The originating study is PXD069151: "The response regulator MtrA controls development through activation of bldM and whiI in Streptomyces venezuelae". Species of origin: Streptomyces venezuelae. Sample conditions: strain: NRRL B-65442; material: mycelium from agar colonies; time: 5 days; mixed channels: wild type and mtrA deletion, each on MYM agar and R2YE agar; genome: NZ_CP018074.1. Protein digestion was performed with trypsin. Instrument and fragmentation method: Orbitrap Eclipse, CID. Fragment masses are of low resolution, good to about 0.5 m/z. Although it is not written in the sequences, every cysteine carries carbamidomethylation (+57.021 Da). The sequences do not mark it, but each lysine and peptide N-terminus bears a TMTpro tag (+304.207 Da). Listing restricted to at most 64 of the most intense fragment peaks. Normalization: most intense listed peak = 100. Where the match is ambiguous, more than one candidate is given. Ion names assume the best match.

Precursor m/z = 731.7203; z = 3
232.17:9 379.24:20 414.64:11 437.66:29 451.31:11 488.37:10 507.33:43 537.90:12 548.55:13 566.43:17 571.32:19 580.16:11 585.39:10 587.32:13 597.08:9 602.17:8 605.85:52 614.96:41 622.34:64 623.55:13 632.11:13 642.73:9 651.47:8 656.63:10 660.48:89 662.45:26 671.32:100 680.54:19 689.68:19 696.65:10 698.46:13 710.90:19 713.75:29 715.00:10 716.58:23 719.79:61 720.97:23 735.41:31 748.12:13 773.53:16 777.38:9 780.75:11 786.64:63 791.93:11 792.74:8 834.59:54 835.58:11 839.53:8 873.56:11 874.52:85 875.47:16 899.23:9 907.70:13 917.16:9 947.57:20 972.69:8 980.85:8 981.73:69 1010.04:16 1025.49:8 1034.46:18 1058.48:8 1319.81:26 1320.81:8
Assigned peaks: y_2 +GR = 232.17, y_3 +F = 379.24, y_4 +Q = 507.33, y_5 +D = 622.34, y_6 +L = 735.41, y_7 +V = 834.59, y_8 +L = 947.57, y_12 = 1319.81, y_12(2+) = 660.48, y_13(2+) +T = 710.90, y_16(2+) +AEG = 839.53, b_4 = 587.32, b_5 +E = 716.58, b_6 +G = 773.53, b_7 +T = 874.52, b_9 +PS = 1058.48, b_12(2+) +TSL = 680.54, b_14(2+) +VL = 786.64, b_17(2+) +DQF = 981.73, b_18(2+) +G = 1010.04, y_12-18(2+) = 651.47, b_5-18 = 698.46, b_10-18(2+) = 571.32, b_11-18(2+) = 614.96, b_12-18(2+) = 671.32, b_16-18(2+) = 899.23, b_17-18(2+) = 972.69, a_3 = 488.37, y_7+i = 835.58, b_7+i = 875.47, y_12+i = 1320.81
Sequence: GGPAEGTPSTSLVLDQFGR [near certain]
PTMs: only the fixed ones
Calculated monoisotopic mass: 2192.1398 Da
Error: -0.3 ppm
Share of listed intensity explained: 64%
Measured neutral mass: 2192.139 Da
Order not shown by the fragments: G1-P3, P8-S9, T10-S11